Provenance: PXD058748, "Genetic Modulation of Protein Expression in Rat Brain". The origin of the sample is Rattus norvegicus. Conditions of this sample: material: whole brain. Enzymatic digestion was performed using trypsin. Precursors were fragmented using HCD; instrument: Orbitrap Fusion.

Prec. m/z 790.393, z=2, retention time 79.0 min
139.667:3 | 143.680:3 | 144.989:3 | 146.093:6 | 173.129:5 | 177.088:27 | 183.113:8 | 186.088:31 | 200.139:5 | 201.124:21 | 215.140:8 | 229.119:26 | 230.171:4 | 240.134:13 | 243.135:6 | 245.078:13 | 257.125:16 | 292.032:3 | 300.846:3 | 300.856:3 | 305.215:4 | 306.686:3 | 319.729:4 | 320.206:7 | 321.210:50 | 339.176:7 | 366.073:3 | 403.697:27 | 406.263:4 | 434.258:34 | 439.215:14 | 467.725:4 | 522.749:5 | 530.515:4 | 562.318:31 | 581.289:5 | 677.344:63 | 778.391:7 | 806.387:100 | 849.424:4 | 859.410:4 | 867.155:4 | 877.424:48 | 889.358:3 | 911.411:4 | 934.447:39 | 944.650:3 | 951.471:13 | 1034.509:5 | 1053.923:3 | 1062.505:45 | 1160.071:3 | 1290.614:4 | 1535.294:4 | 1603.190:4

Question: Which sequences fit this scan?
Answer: [TMTpro]-EQDEAGQVEISA (0.99)

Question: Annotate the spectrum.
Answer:
m/z 806.387: b4+
m/z 677.344: b3+
m/z 877.424: b5+
m/z 1062.505: b7+
m/z 934.447: b6+
m/z 434.258: b1+
m/z 186.088: internal GQ
m/z 562.318: b2+
m/z 177.088: y2+
m/z 229.119: internal VE
m/z 201.124: internal IS
m/z 257.125: internal AGQ
m/z 245.078: internal DE
m/z 215.140: internal EI-CO
m/z 183.113: internal IS-H2O
m/z 778.391: a4+
m/z 243.135: internal EI
m/z 1034.509: a7+
m/z 173.129: internal IS-CO
m/z 859.410: b5-H2O+
m/z 849.424: a5+
m/z 1290.614: b9+
m/z 406.263: a1+
m/z 305.215: cleaved tag

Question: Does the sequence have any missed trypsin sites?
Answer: Missed cleavages: none.

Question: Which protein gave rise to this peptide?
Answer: Hepatic and glial cell adhesion molecule (Hepacam, A0A8I6B3X3), residues 407 to 418.